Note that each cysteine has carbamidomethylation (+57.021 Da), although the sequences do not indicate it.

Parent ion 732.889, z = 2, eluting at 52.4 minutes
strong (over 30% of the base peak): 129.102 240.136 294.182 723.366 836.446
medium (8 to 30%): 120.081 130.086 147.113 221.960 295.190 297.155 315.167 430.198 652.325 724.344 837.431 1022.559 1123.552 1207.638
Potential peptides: {"EKGQSVIAGSDVFK": 0.99}
Backbone bonds with an ion: 8 of 13
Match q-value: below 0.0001
Protein: Alanine--tRNA ligase (alaS, Q97Q48)
Residues the ladder does not order: E1-K2, S5-V6, G9-V12
Peak annotations: 129.102 = y1-H2O+; 240.136 = b2-H2O+; 836.446 = y8+; 294.182 = y2+; 723.366 = y7+; 1022.559 = y10+; 652.325 = y6+; 147.113 = y1+; 1207.638 = y12+; 315.167 = b3+; 130.086 = y1-NH3+; 120.081 = Imm-F; 297.155 = b3-H2O+

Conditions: Species listed for the study: Streptococcus pneumoniae TIGR4 and Streptococcus pneumoniae D39. Filtered lysates separated on Superdex 75 SEC; fractions 4-5 concentrated (10 kDa cutoff), run on 12% SDS-PAGE, Coomassie-stained bands excised and trypsin-digested; LC-MS/MS on Q Exactive HF. Recorded for this sample: strain: TIGR4; genotype: wild type; material: cell lysate; extract: size-exclusion fractions 4-5, >10 kDa, SDS-PAGE band. The digesting enzyme was trypsin. MS used: Q Exactive HF.